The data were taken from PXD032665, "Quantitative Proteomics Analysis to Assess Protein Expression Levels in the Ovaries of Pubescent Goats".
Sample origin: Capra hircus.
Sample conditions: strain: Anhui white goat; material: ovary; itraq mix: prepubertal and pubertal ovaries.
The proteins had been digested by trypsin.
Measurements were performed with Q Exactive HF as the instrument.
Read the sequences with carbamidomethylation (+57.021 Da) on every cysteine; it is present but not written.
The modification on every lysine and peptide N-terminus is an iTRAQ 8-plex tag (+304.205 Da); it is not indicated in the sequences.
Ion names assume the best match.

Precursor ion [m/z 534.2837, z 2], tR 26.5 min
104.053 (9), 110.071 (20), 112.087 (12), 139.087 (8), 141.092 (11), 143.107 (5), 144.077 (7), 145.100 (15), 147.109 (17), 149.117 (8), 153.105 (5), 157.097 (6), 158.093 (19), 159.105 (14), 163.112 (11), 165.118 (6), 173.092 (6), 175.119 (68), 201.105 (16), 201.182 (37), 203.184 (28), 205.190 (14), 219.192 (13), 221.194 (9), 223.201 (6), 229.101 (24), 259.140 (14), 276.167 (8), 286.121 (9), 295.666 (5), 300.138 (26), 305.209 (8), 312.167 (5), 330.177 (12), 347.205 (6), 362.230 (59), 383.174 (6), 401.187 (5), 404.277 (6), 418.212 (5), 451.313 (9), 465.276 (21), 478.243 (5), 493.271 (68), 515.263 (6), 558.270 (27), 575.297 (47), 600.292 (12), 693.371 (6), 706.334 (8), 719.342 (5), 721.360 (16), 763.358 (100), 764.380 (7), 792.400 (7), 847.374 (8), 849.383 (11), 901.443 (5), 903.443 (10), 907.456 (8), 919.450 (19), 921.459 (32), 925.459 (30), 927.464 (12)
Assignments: {"y1": 175.119, "y2": 276.167, "y3": 347.205, "y4": 478.243, "y5": 575.297, "y6": 706.334, "b1": 362.230, "b2": 493.271, "b4": 721.360, "b5": 792.400, "y1-NH3": 158.093, "y2-NH3": 259.140, "y3-NH3": 330.177, "y5-NH3": 558.270, "a2": 465.276, "a4": 693.371, "internal PMA": 300.138, "internal PMAT": 401.187, "immonium M": 104.053, "immonium R-NH3": 112.087, "whole tag": 305.209}
Interpretation: GMPMATR, probability 99%
Theoretical neutral mass: 1066.5570 Da | Precursor mass error: -3.9 ppm | Explained intensity: 43% | Bonds covered: 6 of 6 | Measured neutral mass: 1066.553 Da | Residues whose order the peaks leave open: none